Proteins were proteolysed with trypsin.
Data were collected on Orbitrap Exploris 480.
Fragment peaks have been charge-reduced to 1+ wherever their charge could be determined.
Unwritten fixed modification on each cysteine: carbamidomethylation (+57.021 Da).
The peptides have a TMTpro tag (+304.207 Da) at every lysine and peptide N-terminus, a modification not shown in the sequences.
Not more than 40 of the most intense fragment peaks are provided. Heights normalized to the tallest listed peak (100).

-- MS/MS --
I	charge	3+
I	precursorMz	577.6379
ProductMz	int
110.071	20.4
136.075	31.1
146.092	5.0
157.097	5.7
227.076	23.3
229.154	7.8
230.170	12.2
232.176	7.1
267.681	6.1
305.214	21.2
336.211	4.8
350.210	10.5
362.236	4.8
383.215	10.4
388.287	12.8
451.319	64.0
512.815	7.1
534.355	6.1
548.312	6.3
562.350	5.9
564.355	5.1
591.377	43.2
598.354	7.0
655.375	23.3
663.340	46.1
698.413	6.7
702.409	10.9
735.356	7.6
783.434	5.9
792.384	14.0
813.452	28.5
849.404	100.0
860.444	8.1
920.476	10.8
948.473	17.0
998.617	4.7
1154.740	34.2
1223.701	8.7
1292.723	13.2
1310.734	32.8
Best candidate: GWDEGVQGM(ox)K [99%]
Mass error: -2.1 ppm; Explained intensity: 54%; Bonds covered: 9 of 9; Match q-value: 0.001
Fragment matches: 157.097 -> int(GV); 305.214 -> intact tag; 362.236 -> b1; 451.319 -> y1; 534.355 -> y2-CH4SO; 548.312 -> b2; 591.377 -> y3-CH4SO; 598.354 -> y2; 655.375 -> y3; 663.340 -> b3; 783.434 -> y4; 792.384 -> b4; 849.404 -> b5; 920.476 -> a6; 948.473 -> b6